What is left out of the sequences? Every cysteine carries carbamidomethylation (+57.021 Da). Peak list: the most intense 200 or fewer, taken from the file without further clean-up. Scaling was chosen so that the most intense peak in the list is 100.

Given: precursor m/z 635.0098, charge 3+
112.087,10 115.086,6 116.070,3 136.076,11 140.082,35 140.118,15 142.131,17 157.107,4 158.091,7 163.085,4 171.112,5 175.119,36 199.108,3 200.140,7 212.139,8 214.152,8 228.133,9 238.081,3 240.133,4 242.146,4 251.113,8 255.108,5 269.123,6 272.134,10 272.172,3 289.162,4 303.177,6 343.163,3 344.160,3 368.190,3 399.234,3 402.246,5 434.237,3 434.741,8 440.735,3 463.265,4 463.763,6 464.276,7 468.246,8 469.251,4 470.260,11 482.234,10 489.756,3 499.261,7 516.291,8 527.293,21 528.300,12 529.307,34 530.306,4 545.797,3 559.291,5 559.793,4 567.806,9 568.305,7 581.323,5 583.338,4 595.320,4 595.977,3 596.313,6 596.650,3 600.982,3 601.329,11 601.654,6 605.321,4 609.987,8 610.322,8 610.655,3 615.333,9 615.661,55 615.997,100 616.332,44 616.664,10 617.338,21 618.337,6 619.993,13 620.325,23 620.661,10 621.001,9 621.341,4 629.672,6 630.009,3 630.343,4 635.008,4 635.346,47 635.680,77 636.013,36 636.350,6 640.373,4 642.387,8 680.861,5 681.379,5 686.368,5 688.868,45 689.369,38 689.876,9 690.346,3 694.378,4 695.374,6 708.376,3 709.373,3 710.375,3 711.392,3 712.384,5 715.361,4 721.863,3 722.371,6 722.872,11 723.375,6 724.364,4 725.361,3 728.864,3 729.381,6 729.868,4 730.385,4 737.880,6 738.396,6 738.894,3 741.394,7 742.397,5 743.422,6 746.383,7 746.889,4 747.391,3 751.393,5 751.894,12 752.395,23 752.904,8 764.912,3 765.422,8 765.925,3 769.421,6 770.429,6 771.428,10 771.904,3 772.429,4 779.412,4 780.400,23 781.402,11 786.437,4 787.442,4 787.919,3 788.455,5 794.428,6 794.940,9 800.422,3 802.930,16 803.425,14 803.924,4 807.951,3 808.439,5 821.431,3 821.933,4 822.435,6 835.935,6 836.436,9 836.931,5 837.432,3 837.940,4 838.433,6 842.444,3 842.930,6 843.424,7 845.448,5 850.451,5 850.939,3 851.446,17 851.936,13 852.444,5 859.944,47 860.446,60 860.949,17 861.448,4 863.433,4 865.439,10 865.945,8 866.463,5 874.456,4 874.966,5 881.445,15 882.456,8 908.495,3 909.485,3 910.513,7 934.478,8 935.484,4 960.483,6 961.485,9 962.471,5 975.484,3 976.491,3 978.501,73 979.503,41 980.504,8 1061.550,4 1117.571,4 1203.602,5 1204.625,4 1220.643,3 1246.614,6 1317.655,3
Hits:
#1 (+28.03)-RNLDIERPTYTNLNR [0.90]
Modifications: dimethylation on the N-terminus
Formula: C81H135N27O26
Precursor mass error: +0.2 ppm
Measured neutral mass: 1902.008 Da
Residues the ladder does not order: Y10-T11
Fragment annotation: 978.501: y_8; 860.446: y_14++ M+1; 859.944: y_14++; 688.868: y_11++; 979.503: y_8 M+1; 689.369: y_11++ M+1; 175.119: y_1; 752.395: b_6-NH3; 780.400: y_6; 527.293: b_4; 860.949: y_14++ M+2; 802.930: y_13++; 881.445: y_7; 803.425: y_13++ M+1; 528.300: b_4 M+1; 781.402: y_6 M+1; 136.076: Y immonium; 272.134: y_2-NH3; 112.087: R-NH3 immonium; 689.876: y_11++ M+2; 567.806: y_9++; 882.456: y_7 M+1; 516.291: y_4; 980.504: y_8 M+2; 568.305: y_9++ M+1; 158.091: y_1-NH3; 499.261: y_4-NH3; 746.383: y_12++; 769.421: b_6; 960.483: y_8-H2O; 1246.614: y_10-NH3; 402.246: y_3; 559.291: y_9-NH3++; 751.393: b_12++; 861.448: y_14++ M+3; 1117.571: y_9-NH3; 559.793: y_9-NH3++ M+1; 640.373: b_5; 803.924: y_13++ M+2; 157.107: y_1-H2O; 746.889: y_12++ M+1; 289.162: y_2; 635.008: prec+++; 863.433: y_7-H2O; 463.265: b_7++; 399.234: internal IER; 690.346: internal PTYTNL; 343.163: internal NLD; 747.391: y_12++ M+2; 850.939: y_14-H2O++; 908.495: b_7-NH3; 489.756: y_8++

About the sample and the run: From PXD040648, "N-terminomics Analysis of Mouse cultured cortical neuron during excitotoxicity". Sample from Mus musculus. Sample conditions: strain: C57BL/6; material: primary cortical neurons (embryonic, 7 days in vitro); medium: neurobasal medium with B27; extract: N-terminal peptide enrichment (TAILS); fraction: fraction 2. Cleavage enzyme: trypsin. Recorded with HCD fragmentation (instrument: LTQ Orbitrap).